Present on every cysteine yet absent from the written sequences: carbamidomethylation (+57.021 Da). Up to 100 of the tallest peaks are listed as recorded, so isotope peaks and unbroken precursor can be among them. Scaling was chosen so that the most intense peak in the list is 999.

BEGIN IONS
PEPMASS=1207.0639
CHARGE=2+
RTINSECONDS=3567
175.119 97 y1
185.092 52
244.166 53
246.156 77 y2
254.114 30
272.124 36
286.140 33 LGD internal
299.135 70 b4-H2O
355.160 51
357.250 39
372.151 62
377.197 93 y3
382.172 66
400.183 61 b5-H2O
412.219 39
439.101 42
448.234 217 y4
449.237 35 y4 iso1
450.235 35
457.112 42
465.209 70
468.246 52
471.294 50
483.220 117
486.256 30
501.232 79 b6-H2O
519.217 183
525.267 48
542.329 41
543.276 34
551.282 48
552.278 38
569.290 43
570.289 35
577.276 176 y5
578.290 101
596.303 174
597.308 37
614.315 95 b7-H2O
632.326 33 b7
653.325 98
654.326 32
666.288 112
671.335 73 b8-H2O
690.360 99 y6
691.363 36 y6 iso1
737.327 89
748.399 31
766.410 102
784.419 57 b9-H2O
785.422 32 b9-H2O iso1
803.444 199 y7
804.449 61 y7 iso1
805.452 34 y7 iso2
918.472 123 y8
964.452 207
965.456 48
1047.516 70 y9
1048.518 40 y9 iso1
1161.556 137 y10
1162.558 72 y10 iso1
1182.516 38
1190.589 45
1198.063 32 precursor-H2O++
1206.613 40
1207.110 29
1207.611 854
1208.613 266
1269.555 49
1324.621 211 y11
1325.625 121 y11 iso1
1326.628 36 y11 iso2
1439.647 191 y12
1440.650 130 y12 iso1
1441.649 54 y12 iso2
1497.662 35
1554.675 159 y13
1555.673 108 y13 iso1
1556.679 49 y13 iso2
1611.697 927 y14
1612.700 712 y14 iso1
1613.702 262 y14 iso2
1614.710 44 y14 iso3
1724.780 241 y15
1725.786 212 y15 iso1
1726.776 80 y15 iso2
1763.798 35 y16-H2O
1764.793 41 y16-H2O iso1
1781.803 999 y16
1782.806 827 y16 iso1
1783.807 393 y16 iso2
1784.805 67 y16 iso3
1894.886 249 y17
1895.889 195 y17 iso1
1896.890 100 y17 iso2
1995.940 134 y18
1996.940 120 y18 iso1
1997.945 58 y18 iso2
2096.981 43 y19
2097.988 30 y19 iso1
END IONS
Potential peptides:
  GASTTTLGLGDDYNEDLLEAMAR | 99%
Modified residues: none
Molecular formula: C100H161N27O40S
Matched intensity: 71%
Cleavages seen: 19 of 22
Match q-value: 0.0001
Source protein: Slr7060 protein (slr7060, Q6ZED8)

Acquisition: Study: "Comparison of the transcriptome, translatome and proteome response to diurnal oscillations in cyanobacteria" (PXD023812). Derived from Synechocystis sp. PCC 6803 substr. GT-I. Recorded for this sample: strain: PCC 6803 substrain GT-I; material: cells; medium: BG-11; setting: turbidostat photobioreactor, artificial day-night light regime, 7% CO2. The protease used was trypsin. Instrument: Q Exactive HF (fragmentation by HCD).